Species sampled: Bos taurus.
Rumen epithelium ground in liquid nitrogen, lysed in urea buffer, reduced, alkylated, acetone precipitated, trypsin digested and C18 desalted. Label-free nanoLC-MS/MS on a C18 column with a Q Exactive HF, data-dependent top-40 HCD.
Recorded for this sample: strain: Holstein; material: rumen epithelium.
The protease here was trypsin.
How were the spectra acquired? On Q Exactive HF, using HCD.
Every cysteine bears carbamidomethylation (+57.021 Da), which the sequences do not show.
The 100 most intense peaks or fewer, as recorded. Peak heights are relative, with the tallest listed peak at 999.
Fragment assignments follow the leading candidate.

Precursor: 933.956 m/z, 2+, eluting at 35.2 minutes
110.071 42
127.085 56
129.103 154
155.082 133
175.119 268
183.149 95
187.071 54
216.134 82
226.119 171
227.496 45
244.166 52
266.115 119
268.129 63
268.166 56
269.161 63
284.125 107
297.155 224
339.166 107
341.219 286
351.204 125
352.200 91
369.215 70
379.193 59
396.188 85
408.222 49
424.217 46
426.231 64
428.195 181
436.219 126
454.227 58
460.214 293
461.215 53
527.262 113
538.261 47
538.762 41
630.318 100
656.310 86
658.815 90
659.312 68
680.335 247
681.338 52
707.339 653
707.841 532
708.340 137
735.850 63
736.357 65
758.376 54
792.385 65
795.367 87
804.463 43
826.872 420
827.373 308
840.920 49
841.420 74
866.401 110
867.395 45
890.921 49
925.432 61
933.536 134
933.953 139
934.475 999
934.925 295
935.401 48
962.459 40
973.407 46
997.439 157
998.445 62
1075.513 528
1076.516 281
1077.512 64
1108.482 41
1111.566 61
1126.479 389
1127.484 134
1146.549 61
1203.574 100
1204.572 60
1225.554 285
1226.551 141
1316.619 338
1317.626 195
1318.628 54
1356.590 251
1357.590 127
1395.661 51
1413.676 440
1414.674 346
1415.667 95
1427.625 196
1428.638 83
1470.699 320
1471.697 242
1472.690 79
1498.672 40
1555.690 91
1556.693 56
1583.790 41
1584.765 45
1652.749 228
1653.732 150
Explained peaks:
m/z 175.12: y1
m/z 460.21: y4
m/z 630.32: y6
m/z 758.38: y7
m/z 1075.51: y10
m/z 538.26: y10++
m/z 1146.55: y11
m/z 1203.57: y12
m/z 1316.62: y13
m/z 658.82: y13++
m/z 1413.68: y14
m/z 707.34: y14++
m/z 1470.70: y15
m/z 735.85: y15++
m/z 1583.79: y16
m/z 840.92: y17++
m/z 187.07: b2
m/z 284.13: b3
m/z 454.23: b5
m/z 792.39: b9
m/z 962.46: b11
m/z 1395.66: y14-H2O
m/z 266.12: b3-H2O
m/z 379.19: b4-H2O
m/z 436.22: b5-H2O
m/z 426.23: a5
m/z 925.43: precursor-NH3++
m/z 933.95: precursor++
m/z 268.13: int GPP(ox)
m/z 268.17: int GPL
m/z 339.17: int PP(ox)GA
m/z 461.22: y4 isotope
m/z 538.76: y10++ isotope
m/z 659.31: y13++ isotope
m/z 707.84: y14++ isotope
m/z 708.34: y14++ 2nd isotope
m/z 736.36: y15++ isotope
m/z 841.42: y17++ isotope
m/z 1076.52: y10 isotope
m/z 1077.51: y10 2nd isotope
m/z 1204.57: y12 isotope
m/z 1317.63: y13 isotope
m/z 1318.63: y13 2nd isotope
m/z 1414.67: y14 isotope
m/z 1415.67: y14 2nd isotope
m/z 1471.70: y15 isotope
m/z 1472.69: y15 2nd isotope
Sequence: EGPLGPP(ox)GAP(ox)GFQGLP(ox)GDR
ID confidence: 0.75
Runners-up: another sequence or form [0.25]
Measured neutral mass: 1865.897 Da